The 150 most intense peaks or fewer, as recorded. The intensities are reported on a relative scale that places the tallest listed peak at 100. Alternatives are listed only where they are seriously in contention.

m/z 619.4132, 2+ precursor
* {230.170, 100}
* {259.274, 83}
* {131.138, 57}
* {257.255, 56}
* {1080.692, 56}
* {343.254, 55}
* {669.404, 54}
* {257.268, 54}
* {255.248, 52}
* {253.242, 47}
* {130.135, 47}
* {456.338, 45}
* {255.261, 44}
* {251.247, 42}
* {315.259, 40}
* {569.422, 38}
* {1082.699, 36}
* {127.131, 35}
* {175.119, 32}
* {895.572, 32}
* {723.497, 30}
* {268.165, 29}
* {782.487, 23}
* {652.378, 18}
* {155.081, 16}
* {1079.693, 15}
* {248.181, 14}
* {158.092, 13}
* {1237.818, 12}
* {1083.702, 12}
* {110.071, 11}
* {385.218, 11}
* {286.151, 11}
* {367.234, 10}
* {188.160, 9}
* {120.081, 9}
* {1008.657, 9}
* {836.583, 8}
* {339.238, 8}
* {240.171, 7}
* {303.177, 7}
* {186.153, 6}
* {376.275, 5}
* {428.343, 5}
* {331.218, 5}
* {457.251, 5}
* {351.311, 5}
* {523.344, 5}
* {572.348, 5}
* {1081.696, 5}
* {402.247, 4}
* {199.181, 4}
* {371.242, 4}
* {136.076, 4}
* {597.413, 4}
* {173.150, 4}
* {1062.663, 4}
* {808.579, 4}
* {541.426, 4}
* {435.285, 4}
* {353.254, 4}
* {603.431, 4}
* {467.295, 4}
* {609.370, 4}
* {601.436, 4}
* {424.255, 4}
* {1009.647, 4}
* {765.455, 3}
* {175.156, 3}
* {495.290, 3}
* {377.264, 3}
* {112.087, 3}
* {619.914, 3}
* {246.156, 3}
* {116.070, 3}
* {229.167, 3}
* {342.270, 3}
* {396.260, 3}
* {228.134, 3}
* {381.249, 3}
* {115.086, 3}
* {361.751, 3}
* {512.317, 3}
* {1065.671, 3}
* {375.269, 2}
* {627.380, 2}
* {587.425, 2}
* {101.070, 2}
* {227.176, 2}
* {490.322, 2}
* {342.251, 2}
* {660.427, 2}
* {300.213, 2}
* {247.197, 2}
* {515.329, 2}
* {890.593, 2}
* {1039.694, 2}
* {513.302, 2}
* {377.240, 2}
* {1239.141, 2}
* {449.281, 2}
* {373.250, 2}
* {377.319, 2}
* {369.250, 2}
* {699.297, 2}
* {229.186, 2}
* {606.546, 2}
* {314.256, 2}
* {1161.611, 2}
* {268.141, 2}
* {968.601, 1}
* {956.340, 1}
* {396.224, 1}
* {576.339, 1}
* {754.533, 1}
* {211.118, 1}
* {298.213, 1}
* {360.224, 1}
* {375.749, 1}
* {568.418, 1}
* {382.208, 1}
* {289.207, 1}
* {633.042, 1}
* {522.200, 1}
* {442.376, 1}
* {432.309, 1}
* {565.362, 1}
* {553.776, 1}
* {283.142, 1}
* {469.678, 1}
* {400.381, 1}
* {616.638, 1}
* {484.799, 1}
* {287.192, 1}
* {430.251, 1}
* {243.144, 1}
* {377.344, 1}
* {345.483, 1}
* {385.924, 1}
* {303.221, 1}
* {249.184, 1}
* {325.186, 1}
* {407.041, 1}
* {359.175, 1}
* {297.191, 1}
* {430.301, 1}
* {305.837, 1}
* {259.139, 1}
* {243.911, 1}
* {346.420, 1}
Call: [+229.1629]-IIIPGIVGAR
Confidence: near certain
Close rivals: none
Chemical formula: C55[13C]4H105N14[15N]O13; Precursor error: -0.2 ppm; Backbone bonds with an ion: 9 of 9; Protein match: Sulfite oxidase (MGAL_10B073929, A0A8B6CNQ4)
Fragment ions: 230.170 whole tag, 131.138 reporter ion, 343.254 b_1, 669.404 y_7, 130.135 reporter ion, 456.338 b_2, 315.259 a_1, 569.422 b_3, 127.131 reporter ion, 175.119 y_1, 895.572 y_9, 723.497 b_5, 268.165 internal IPG, 782.487 y_8, 652.378 y_7-NH3, 158.092 y_1-NH3, 1237.818 precursor, 385.218 y_4-NH3, 286.151 y_3-NH3, 367.234 internal PGIV, 836.583 b_6, 303.177 y_3, 428.343 a_2, 572.348 y_6, 402.247 y_4, 808.579 a_6, 541.426 a_3, 424.255 internal PGIVG, 765.455 y_8-NH3, 495.290 internal PGIVGA, 112.087 immonium R-NH3, 246.156 y_2, 228.134 internal VGA, 381.249 internal IIPG, 515.329 y_5

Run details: The origin of the sample is Mytilus galloprovincialis. The sample: material: oocytes; multiplexed conditions: seawater control, DMSO 1.5 M, ethylene glycol 1.5 M, each cryoprotectant with flash freezing or monitored slow freezing; fraction: 8. Cleavage enzyme: trypsin. Acquired on LTQ Orbitrap Elite.